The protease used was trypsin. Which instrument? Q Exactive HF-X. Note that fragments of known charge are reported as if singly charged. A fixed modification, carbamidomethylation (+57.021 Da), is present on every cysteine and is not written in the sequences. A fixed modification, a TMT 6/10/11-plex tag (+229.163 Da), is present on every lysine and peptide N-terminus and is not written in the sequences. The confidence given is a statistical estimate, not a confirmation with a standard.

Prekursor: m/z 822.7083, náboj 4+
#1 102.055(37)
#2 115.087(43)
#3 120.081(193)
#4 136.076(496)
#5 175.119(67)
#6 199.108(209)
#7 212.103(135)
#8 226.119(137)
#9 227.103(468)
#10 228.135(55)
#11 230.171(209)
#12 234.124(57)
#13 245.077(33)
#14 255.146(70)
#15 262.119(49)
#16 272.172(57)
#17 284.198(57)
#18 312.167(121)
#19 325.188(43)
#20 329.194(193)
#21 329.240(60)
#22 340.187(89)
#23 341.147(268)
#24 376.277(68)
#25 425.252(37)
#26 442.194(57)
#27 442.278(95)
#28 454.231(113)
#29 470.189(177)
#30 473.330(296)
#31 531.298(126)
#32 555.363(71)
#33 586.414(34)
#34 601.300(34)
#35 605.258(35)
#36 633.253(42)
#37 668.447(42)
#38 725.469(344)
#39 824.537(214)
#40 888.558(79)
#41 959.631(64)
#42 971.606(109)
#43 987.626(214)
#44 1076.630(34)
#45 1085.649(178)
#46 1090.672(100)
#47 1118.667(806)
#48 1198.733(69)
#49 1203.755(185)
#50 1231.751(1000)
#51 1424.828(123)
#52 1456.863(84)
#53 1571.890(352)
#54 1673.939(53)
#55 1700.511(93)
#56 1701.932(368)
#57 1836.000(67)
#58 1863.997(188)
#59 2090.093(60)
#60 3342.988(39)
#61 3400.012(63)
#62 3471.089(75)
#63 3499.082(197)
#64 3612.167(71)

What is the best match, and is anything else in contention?
VSDKVMIPQDEYPEINFVGLLIGPR
ID confidence: 99%

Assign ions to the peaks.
{"Imm-E": 102.06, "Imm-F": 120.08, "Imm-Y": 136.08, "y1": 175.12, "internal PE-CO": 199.11, "internal PQ": 226.12, "internal PE": 227.10, "internal IN": 228.14, "cleaved tag": 230.17, "internal NF-CO": 234.12, "internal DE": 245.08, "y2-NH3": 255.15, "internal NF": 262.12, "y2": 272.17, "internal GLL": 284.20, "y3-NH3": 312.17, "y3": 329.19, "b1": 329.24, "internal PEI": 340.19, "internal PQD": 341.15, "y4-NH3": 425.25, "y4": 442.28, "internal IPQD": 454.23, "internal PQDE": 470.19, "b3": 531.30, "y5": 555.36, "internal PEINF": 601.30, "internal PQDEY": 633.25, "y6": 668.45, "y7": 725.47, "y8": 824.54, "b4": 888.56, "a5": 959.63, "y9": 971.61, "b5": 987.63, "y10": 1085.65, "a6": 1090.67, "b6": 1118.67, "y11": 1198.73, "a7": 1203.76, "b7": 1231.75, "y13": 1424.83, "b9": 1456.86, "b10": 1571.89, "a12": 1836.00, "b12": 1864.00, "b14": 2090.09}

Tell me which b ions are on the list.
b1, b3, b4, b5, b6, b7, b9, b10, b12 and b14.

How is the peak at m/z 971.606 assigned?
The annotation at m/z 971.606 is y9, which stands for the last 9 residues (FVGLLIGPR), charge 1+.

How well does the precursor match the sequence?
The theoretical m/z is 822.7083, which gives an error of 0.0 ppm.

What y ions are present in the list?
y1, y2, y3, y4, y5, y6, y7, y8, y9, y10, y11 and y13.